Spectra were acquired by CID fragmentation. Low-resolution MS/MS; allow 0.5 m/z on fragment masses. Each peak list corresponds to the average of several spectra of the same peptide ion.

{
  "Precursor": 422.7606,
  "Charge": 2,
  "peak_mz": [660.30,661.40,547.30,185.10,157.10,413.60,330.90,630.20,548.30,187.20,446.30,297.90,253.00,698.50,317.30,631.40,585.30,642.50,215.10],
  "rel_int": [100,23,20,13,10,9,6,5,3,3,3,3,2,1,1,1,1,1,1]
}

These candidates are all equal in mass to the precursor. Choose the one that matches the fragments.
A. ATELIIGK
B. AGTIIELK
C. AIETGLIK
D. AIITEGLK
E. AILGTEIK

D, that is, AIITEGLK.

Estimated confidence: near certain
Marked peaks: 157.10 a2; 185.10 b2; 317.30 y3; 330.90 y6++; 413.60 precursor-H2O++; 446.30 y4; 547.30 y5; 548.30 y5 iso1; 585.30 b6; 660.30 y6; 661.40 y6 iso1